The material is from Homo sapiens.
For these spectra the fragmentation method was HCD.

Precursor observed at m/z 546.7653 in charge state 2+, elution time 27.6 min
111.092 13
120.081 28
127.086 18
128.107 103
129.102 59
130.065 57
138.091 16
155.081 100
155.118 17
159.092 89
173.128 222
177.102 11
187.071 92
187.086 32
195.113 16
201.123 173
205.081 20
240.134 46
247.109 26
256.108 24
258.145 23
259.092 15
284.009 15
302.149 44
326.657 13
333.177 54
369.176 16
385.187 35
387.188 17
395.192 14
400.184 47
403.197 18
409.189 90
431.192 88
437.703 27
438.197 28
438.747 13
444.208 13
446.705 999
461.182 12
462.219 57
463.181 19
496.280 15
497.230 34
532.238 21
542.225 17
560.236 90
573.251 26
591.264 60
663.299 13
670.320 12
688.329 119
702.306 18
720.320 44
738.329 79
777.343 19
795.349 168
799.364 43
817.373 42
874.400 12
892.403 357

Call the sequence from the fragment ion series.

Precursor neutral mass is 1091.516 Da (m/z 546.7653, charge state 2+).

y series from the C-terminal end, starting value H2O + H+ (19.018):
y? 205.081: +186.063 = a gap consistent with W, or A + D, or E + G
y? 333.177: +128.096 = K
y? 462.219: +129.042 = E
y? 591.264: +129.045 = E
y? 738.329: +147.065 = F
y? 795.349: +57.020 = G
y? 892.403: +97.054 = P
From: last y ion; to: whole peptide (MH+); difference: 200.12 = a gap consistent with L/I + S, or T + V

What the steps support is <200.12>PGFEEK<186.063>; they leave the rest open.

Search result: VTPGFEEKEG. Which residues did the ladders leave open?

200.12 = VT (calculated 200.116)
186.063 = EG (calculated 186.064)
The peptide's calculated mass is 1091.514 Da.

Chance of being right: 0.99
What each peak is: imm(F) (120.081); internal-PG-CO (127.086); internal-PG (155.081); a(2) (173.128); y(2)-H2O (187.071); b(2) (201.123); y(2) (205.081); internal-EK-H2O (240.134); internal-EK (258.145); internal-EE (259.092); internal-PGF (302.149); y(3) (333.177); internal-EEK-H2O (369.176); internal-EEK (387.188); internal-TPGF (403.197); internal-PGFE (431.192); y(8)-H2O²⁺ (437.703); y(4)-H2O (444.208); y(8)²⁺ (446.705); y(4) (462.219); internal-GFEE (463.181); y(9)²⁺ (497.230); internal-PGFEE (560.236); y(5)-H2O (573.251); y(5) (591.264); internal-PGFEEK (688.329); y(6)-H2O (720.320); y(6) (738.329); y(7)-H2O (777.343); y(7) (795.349); y(8)-H2O (874.400); y(8) (892.403)